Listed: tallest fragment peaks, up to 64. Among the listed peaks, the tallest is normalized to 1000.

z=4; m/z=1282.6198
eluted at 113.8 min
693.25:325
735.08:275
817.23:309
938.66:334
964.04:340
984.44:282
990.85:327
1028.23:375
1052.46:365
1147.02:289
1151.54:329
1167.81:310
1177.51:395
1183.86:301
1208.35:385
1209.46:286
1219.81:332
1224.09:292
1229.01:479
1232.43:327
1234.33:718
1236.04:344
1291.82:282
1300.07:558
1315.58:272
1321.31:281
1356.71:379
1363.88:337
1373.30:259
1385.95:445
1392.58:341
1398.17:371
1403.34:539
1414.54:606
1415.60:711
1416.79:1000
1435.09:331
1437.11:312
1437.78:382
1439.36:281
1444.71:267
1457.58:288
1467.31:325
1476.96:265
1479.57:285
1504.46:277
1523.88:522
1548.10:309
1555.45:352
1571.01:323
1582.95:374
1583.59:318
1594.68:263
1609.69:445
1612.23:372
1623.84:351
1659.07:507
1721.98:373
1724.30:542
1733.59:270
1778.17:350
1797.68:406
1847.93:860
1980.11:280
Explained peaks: y4 (693.25) | b10++ (735.08) | y8 (1151.54) | y35-H3PO4+++ (1476.96) | b25++ (1659.07) | b27++ or b28-H3PO4++ (1797.68) | b31-H2O++ or y15-NH3 (1980.11)
Best match: [+229.1629]-TASIK[+229.1629]PEVALLDTQDM[+15.9949]ENMS[+79.9663]DDDGWEFVNLGDQQSFGIK[+229.1629] 0.30; or [+229.1629]-TASIK[+229.1629]PEVALLDTQDMENM[+15.9949]S[+79.9663]DDDGWEFVNLGDQQSFGIK[+229.1629] 0.25; or [+229.1629]-TASIK[+229.1629]PEVALLDTQDMENM[+15.9949]SDDDGWEFVNLGDQQS[+79.9663]FGIK[+229.1629] 0.15; or [+229.1629]-TASIK[+229.1629]PEVALLDT[+79.9663]QDMENM[+15.9949]SDDDGWEFVNLGDQQSFGIK[+229.1629] 0.10
Taxon: Homo sapiens
Observed mass: 5126.450 Da

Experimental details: The biological source of the sample is Homo sapiens. The sample: strain: HEK293T; material: cells; extract: phosphopeptide enrichment (Fe-NTA); fraction: 1. The digesting enzyme was trypsin. The peptide ions were fragmented by CID; the mass spectrometer was Orbitrap Fusion Lumos. Expect fragment mass errors of up to 0.5 m/z.